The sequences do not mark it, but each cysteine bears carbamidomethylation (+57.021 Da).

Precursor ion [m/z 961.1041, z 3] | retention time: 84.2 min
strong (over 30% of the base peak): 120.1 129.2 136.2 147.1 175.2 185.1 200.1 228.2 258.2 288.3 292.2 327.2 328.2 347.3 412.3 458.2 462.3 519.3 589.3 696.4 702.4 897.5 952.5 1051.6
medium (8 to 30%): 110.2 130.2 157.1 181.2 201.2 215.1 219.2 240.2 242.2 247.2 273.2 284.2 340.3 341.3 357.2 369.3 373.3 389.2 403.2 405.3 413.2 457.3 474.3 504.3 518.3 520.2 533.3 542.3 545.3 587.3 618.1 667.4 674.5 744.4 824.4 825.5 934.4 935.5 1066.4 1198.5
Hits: {"YQINPQGMDTSSM(+15.99)DVFVQQYADTVK": "uncertain", "YQINPQGM(+15.99)DTSSMDVFVQQYADTVK": "uncertain"}
The doubt is over which residue is modified.
Precursor neutral mass: 2880.290 Da
Identified fragments (best match):
292.2 b2
136.2 immonium Y
129.2 y1-H2O
952.5 y8
519.3 b4
228.2 y2-H2O
147.1 y1
696.4 y6
462.3 y4
120.1 immonium F
347.3 y3
1051.6 y9
935.5 y8-NH3
824.4 y7
405.3 b3
744.4 b6
533.3 y5
1198.5 y10
520.2 b4 M+1

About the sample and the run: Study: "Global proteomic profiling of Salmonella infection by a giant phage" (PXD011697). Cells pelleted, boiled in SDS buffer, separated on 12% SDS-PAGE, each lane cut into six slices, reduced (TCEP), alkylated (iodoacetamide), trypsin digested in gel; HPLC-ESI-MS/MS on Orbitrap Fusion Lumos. Sample details: organism: Salmonella enterica serovar Typhimurium; material: cells; medium: M9CA medium with glucose. Proteins were subjected to digestion with trypsin. MS used: Orbitrap Fusion Lumos. Fragment tolerance: 0.5 m/z.